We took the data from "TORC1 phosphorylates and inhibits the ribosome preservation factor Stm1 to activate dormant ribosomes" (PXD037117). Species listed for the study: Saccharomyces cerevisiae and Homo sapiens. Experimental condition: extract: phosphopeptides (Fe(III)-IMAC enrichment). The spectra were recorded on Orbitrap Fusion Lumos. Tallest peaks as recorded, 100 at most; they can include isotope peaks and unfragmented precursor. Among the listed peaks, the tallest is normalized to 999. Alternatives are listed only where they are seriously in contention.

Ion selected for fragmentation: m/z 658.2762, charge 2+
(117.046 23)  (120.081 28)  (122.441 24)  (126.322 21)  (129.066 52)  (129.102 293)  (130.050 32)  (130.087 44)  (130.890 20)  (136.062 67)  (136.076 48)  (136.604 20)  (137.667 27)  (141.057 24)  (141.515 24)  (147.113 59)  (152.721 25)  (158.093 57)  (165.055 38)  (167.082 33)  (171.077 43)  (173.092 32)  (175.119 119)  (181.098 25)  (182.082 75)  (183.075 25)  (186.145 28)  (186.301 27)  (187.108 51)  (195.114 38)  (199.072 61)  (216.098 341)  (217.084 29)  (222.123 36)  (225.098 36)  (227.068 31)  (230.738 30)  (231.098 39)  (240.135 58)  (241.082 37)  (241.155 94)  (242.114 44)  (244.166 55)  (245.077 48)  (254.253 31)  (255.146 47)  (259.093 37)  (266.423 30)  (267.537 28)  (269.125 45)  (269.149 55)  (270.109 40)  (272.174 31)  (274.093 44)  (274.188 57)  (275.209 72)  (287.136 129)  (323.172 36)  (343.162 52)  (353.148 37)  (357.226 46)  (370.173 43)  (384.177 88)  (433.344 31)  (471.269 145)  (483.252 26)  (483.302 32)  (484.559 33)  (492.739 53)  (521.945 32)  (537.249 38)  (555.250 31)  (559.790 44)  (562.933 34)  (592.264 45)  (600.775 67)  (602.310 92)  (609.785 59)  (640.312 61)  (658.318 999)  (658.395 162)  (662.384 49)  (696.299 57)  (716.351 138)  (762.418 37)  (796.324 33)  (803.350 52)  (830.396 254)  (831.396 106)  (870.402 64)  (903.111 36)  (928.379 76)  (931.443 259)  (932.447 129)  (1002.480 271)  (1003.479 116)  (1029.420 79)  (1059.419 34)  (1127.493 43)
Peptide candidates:
1. TNATNNMNLS[Phospho]R (99%)
Theoretical neutral mass: 1314.5388 Da
Precursor error: -0.7 ppm
Explained intensity: 36%
Backbone bonds with an ion: 4 of 10
Precursor neutral mass: 1314.538 Da
Peak assignments: {"158.093": "y1-NH3", "175.119": "y1", "199.072": "b2-NH3", "216.098": "b2", "269.125": "b3-H2O", "270.109": "b3-NH3", "287.136": "b3", "357.226": "y3-H3PO4", "370.173": "b4-H2O", "471.269": "y4-H3PO4", "602.310": "y5-H3PO4", "716.351": "y6-H3PO4", "796.324": "y6-H2O", "830.396": "y7-H3PO4", "831.396": "y7-H3PO4+i", "928.379": "y7", "931.443": "y8-H3PO4", "932.447": "y8-H3PO4+i", "1002.480": "y9-H3PO4", "1003.479": "y9-H3PO4+i", "1029.420": "y8"}